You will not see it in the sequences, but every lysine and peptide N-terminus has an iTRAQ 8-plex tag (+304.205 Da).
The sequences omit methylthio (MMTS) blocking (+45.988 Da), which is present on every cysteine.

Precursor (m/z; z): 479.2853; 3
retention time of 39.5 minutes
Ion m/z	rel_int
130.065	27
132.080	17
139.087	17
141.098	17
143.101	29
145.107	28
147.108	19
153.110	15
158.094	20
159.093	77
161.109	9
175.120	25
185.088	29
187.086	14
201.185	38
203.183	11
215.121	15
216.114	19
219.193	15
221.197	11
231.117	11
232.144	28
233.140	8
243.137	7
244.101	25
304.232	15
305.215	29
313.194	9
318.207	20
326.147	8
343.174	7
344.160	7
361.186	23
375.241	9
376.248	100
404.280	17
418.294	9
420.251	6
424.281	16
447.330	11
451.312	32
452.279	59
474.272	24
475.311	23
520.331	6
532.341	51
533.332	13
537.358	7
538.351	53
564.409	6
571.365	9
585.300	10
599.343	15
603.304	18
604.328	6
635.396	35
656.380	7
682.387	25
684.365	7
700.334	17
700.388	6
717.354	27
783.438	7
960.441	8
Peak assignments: 451.31 = y1 +K, 538.35 = y2 +S, 635.40 = y3 +P, 318.21 = y3++, 452.28 = b1 +F, 599.34 = b2 +F, 700.39 = b3 +T, 520.33 = y2-H2O, 682.39 = b3-H2O, 783.44 = b4-H2O, 424.28 = a1
Proposed sequence: FFTTPSK [98%]
Molecular formula: C54[13C]14H106N14[15N]2O17 | Theoretical neutral mass: 1434.8332 Da | Precursor mass error: +0.6 ppm | Intensity explained: 21% | Bonds covered: 6 of 6 | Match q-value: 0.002 | Organism: Homo sapiens | Observed mass: 1434.834 Da | Order not fixed by the main ion series: none

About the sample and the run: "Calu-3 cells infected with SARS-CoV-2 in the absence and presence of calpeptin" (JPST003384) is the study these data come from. Species: Homo sapiens. Recorded for this sample: strain: Calu-3; material: cells. The proteins had been digested by trypsin. The mass spectrometer used for acquisition was TripleTOF 5600.